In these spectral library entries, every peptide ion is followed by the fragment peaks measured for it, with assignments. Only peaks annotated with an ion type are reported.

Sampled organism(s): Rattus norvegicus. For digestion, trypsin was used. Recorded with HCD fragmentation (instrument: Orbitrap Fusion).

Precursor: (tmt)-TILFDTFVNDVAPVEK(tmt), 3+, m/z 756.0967
120.081 = 92.4 <F immonium>
169.133 = 34.9 <int PV-CO>
197.128 = 19.1 <int PV>
230.077 = 14.1 <int ND>
230.170 = 93.3 <tag ion>
263.103 = 8.7 <int FD>
329.145 = 15.1 <int VND>
331.218 = 16.2 <b1>
351.223 = 10.9 <y4 2+>
376.276 = 65.7 <y1>
444.302 = 38.9 <b2>
487.307 = 6.5 <y2-H2O>
505.319 = 52.3 <y2>
529.391 = 6.5 <a3>
557.386 = 51.1 <b3>
604.387 = 31.9 <y3>
701.439 = 100.0 <y4>
704.454 = 29.2 <b4>
772.476 = 30.2 <y5>
819.481 = 78.4 <b5>
892.536 = 7.0 <a6>
902.519 = 47.5 <b6-H2O>
920.528 = 53.6 <b6>
1039.604 = 9.7 <a7>
1049.585 = 10.0 <b7-H2O>
1067.596 = 30.6 <b7>
1166.667 = 6.8 <b8>
Chance of being right: 99%